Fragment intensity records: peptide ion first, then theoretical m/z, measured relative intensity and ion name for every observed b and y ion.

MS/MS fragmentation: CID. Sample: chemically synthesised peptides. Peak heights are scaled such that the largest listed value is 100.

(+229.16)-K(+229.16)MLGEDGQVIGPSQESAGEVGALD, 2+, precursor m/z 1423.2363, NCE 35
1. (587.428,5) b1
2. (660.320,2) y7
3. (718.469,4) b2
4. (818.389,2) y9
5. (831.553,6) b3
6. (888.574,5) b4
7. (950.024,3) b14++
8. (1014.545,10) b15++
9. (1017.617,10) b5
10. (1058.061,6) b16++
11. (1075.490,2) y11
12. (1093.580,6) b17++
13. (1122.091,7) b18++
14. (1132.644,83) b6
15. (1186.612,36) b19++
16. (1189.665,4) b7
17. (1236.146,35) b20++
18. (1259.575,9) y13
19. (1264.657,17) b21++
20. (1300.176,42) b22++
21. (1316.596,39) y14
22. (1317.724,57) b8
23. (1356.718,24) b23++
24. (1528.749,8) y16
25. (1529.876,100) b10
26. (1586.898,23) b11
27. (1713.829,11) y18
28. (1770.982,2) b13
29. (1899.041,5) b14

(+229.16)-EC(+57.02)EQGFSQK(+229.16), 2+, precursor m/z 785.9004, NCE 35
1. (359.213,56) b1
2. (376.276,64) y1
3. (462.261,1) y6++
4. (504.334,33) y2
5. (519.243,33) b2
6. (526.782,1) y7++
7. (591.366,100) y3
8. (648.286,96) b3
9. (738.435,40) y4
10. (776.345,63) b4
11. (795.456,67) y5
12. (833.366,44) b5
13. (923.515,68) y6
14. (980.435,62) b6
15. (1052.557,33) y7
16. (1067.467,27) b7
17. (1195.525,41) b8
18. (1212.588,65) y8

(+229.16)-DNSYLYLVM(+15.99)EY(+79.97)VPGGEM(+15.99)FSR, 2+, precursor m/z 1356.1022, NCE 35
1. (459.240,4) b2
2. (546.272,7) b3
3. (556.255,8) y4
4. (619.749,3) y10++
5. (685.297,4) y5
6. (709.335,25) b4
7. (742.319,8) y6
8. (757.788,3) y12++
9. (799.340,6) y7
10. (807.322,3) y13++
11. (822.419,48) b5
12. (863.864,2) y14++
13. (896.393,88) y8
14. (945.396,2) y15++
15. (985.483,56) b6
16. (995.461,15) y9
17. (1001.938,3) y16++
18. (1083.470,7) y17++
19. (1098.567,50) b7
20. (1126.986,8) y18++
21. (1184.007,5) y19++
22. (1197.635,100) b8
23. (1238.491,19) y10
24. (1344.671,8) b9
25. (1367.534,2) y11
26. (1473.713,15) b10
27. (1514.569,31) y12
28. (1613.638,19) y13
29. (1716.743,12) b11
30. (1726.722,18) y14
31. (1815.811,54) b12
32. (1889.785,7) y15
33. (1912.864,2) b13
34. (1969.886,2) b14

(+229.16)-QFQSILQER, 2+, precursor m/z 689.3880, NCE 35
1. (304.162,4) y2
2. (329.698,2) y5++
3. (358.229,50) b1
4. (432.220,9) y3
5. (505.297,28) b2
6. (510.777,3) y8++
7. (545.304,19) y4
8. (633.356,32) b3
9. (658.388,18) y5
10. (720.388,38) b4
11. (745.420,34) y6
12. (833.472,75) b5
13. (873.479,38) y7
14. (946.556,61) b6
15. (1020.547,100) y8
16. (1074.615,31) b7
17. (1203.657,55) b8

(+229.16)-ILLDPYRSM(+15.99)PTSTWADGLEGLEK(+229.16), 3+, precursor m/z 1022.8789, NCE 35
1. (343.254,4) b1
2. (376.276,7) y1
3. (456.338,4) b2
4. (505.318,4) y2
5. (569.422,4) b3
6. (675.424,11) y4
7. (684.449,71) b4
8. (804.466,9) y5
9. (860.961,2) b13++
10. (917.551,2) y6
11. (940.469,4) y15++
12. (944.565,4) b6
13. (954.000,4) b14++
14. (974.572,47) y7
15. (983.985,2) y16++
16. (989.519,13) b15++
17. (1047.032,20) b16++
18. (1075.543,2) b17++
19. (1089.599,4) y8
20. (1100.667,4) b7
21. (1160.636,40) y9
22. (1192.094,100) y19++
23. (1196.606,7) b19++
24. (1249.607,4) y20++
25. (1281.659,4) b21++
26. (1306.149,4) y21++
27. (1346.181,13) b22++
28. (1346.715,11) y10
29. (1362.691,9) y22++

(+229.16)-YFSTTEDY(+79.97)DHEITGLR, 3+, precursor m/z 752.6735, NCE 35
1. (280.182,1) y5++
2. (288.203,4) y2
3. (344.703,4) y6++
4. (345.224,20) y3
5. (393.234,13) b1
6. (413.233,47) y7++
7. (446.272,46) y4
8. (470.746,12) y8++
9. (540.302,25) b2
10. (559.356,86) y5
11. (592.261,53) y9++
12. (627.334,20) b3
13. (649.774,45) y10++
14. (688.399,100) y6
15. (714.296,69) y11++
16. (728.382,54) b4
17. (764.819,4) y12++
18. (784.811,26) b10++
19. (815.343,8) y13++
20. (825.458,37) y7
21. (829.429,20) b5
22. (849.332,87) b11++
23. (858.859,8) y14++
24. (905.874,22) b12++
25. (932.393,21) y15++
26. (940.485,38) y8
27. (956.398,10) b13++
28. (958.472,41) b6
29. (984.909,21) b14++
30. (1041.451,30) b15++
31. (1073.499,47) b7
32. (1183.514,7) y9
33. (1298.541,10) y10
34. (1316.529,9) b8
35. (1427.584,2) y11
36. (1431.555,21) b9

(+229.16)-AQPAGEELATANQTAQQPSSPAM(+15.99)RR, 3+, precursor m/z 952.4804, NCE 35
1. (429.266,20) b2
2. (912.462,20) b7
3. (917.462,20) y8
4. (1214.088,100) y23++
5. (1341.161,20) b24++

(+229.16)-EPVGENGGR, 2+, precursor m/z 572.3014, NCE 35
1. (175.119,3) y1
2. (289.162,2) y3
3. (359.213,57) b1
4. (403.205,29) y4
5. (456.266,6) b2
6. (532.247,3) y5
7. (555.334,24) b3
8. (589.269,7) y6
9. (612.355,6) b4
10. (688.337,2) y7
11. (741.398,29) b5
12. (785.390,100) y8
13. (855.441,7) b6
14. (912.462,4) b7
15. (969.484,8) b8

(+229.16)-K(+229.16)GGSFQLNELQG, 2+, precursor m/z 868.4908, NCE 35
1. (532.319,8) b6++
2. (587.428,4) b1
3. (588.861,12) b7++
4. (644.450,1) b2
5. (645.882,19) b8++
6. (701.471,7) b3
7. (710.403,100) b9++
8. (766.945,47) b10++
9. (788.503,2) b4
10. (830.975,61) b11++
11. (935.571,4) b5
12. (1063.630,8) b6
13. (1149.553,1) y11
14. (1176.714,8) b7
15. (1290.757,4) b8
16. (1419.800,4) b9
17. (1532.884,3) b10

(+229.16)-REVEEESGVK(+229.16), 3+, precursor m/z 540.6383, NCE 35
1. (188.642,1) y1++
2. (193.639,2) b1++
3. (258.161,5) b2++
4. (307.695,5) b3++
5. (310.202,2) y4++
6. (372.216,33) b4++
7. (374.724,1) y5++
8. (376.276,62) y1
9. (386.271,3) b1
10. (436.737,44) b5++
11. (439.245,2) y6++
12. (475.344,19) y2
13. (501.259,73) b6++
14. (515.314,4) b2
15. (532.366,100) y3
16. (544.775,4) b7++
17. (573.285,39) b8++
18. (614.382,2) b3
19. (617.822,1) y9++
20. (619.398,55) y4
21. (622.820,17) b9++
22. (743.425,4) b4
23. (748.440,18) y5
24. (872.468,5) b5
25. (877.483,11) y6
26. (1001.510,5) b6
27. (1006.525,1) y7
28. (1105.594,2) y8
29. (1145.564,4) b8
30. (1244.632,3) b9

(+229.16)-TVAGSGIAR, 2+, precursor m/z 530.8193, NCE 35
1. (175.119,48) y1
2. (246.156,8) y2
3. (252.150,1) y5++
4. (316.180,3) y7++
5. (331.218,48) b1
6. (359.240,10) y3
7. (365.714,7) y8++
8. (416.262,40) y4
9. (430.286,53) b2
10. (501.323,45) b3
11. (503.294,49) y5
12. (558.345,16) b4
13. (560.315,31) y6
14. (631.352,70) y7
15. (645.377,13) b5
16. (702.398,100) b6
17. (730.421,76) y8
18. (815.482,78) b7
19. (886.520,73) b8